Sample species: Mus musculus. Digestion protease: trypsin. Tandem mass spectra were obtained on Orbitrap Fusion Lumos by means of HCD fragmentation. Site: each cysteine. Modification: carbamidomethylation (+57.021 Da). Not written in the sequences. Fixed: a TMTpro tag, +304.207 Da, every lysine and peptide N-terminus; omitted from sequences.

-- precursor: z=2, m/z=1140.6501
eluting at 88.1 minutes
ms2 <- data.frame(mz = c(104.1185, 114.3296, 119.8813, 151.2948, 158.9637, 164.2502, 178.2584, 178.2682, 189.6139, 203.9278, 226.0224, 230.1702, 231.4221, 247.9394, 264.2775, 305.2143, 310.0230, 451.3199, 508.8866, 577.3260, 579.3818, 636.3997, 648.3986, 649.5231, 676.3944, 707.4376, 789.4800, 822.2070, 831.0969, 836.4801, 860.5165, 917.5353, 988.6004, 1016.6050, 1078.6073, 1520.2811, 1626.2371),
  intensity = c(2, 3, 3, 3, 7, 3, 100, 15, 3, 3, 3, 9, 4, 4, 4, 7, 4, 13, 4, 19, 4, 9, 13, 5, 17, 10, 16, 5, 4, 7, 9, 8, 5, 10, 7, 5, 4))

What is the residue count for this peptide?
Its length is 16 residues.

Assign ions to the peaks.
451.3199 [y1 +K], 579.3818 [y2 +Q], 636.3997 [y3 +G], 707.4376 [y4 +A], 836.4801 [y5 +E], 1078.6073 [y7 +LE], 577.3260 [b3 +GTN], 676.3944 [b4 +V], 789.4800 [b5 +I], 860.5165 [b6 +A], 917.5353 [b7 +G], 1016.6050 [b8 +V], 648.3986 [a4], 305.2143 [cleaved tag]

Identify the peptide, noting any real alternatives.
GTNVIAGVWLEEAGQK
Confidence in the match: 99%

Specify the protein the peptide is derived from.
Plectin (Plec, Q9QXS1), residues 3166 to 3181.

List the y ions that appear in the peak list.
y1, y2, y3, y4, y5 and y7.